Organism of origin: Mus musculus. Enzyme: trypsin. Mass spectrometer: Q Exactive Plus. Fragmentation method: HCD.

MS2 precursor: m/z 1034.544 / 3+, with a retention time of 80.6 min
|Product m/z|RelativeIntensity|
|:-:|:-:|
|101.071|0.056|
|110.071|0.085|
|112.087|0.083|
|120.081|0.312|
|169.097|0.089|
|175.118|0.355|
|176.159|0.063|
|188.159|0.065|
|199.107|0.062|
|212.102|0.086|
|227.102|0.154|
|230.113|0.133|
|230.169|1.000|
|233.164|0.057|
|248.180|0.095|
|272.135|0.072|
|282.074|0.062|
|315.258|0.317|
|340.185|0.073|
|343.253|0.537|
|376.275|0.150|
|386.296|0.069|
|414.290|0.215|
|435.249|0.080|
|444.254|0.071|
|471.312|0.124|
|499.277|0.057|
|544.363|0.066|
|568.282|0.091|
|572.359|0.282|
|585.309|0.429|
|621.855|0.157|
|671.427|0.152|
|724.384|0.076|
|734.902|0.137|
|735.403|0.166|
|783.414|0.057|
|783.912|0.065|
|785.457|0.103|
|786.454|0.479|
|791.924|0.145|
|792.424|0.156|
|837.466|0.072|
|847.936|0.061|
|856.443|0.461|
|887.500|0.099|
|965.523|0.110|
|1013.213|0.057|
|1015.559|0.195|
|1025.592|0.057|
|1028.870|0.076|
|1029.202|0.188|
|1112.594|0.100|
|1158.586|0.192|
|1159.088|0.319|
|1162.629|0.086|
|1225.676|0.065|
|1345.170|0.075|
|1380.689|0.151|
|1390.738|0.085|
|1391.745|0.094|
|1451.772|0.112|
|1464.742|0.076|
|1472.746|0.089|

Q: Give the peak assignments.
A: 175.118 y1 +R; 585.309 y5; 621.855 y10++; 734.902 y12++ +PE; 791.924 y13++ +N; 856.443 y14++ +E; 1158.586 y19++; 343.253 b1 +(+229.16)-L; 414.290 b2 +A; 471.312 b3 +G; 572.359 b4 +T; 671.427 b5 +V; 786.454 b6 +D; 887.500 b7 +T; 1015.559 b8 +Q; 1162.629 b9 +F; 1390.738 b11 +ID; 272.135 y2-NH3; 568.282 y5-NH3; 724.384 y6-NH3; 837.466 y7-NH3; 965.523 y8-NH3; 1112.594 y9-NH3; 1225.676 y10-NH3; 1451.772 y12-NH3; 783.414 y13-NH3++; 847.936 y14-NH3++; 315.258 a1; 386.296 a2; 544.363 a4; 1028.870 precursor-NH3+++; 169.097 internal PA; 199.107 internal PE-CO; 212.102 internal NP; 227.102 internal PE; 230.113 internal TQ; 340.185 internal PEL; 101.071 imm. Q; 112.087 imm. R-NH3; 120.081 imm. F; 230.169 cleaved tag; 735.403 y12++ iso1; 783.912 y13-NH3++ iso1; 792.424 y13++ iso1; 1029.202 precursor-NH3+++ iso1; 1159.088 y19++ iso1; 1391.745 b11 iso1

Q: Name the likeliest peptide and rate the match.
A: (+229.16)-LAGTVDTQFIDENPELFQLRPAQNR
Match probability: 99%

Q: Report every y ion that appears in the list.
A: y1, y5, y10, y12, y13, y14 and y19.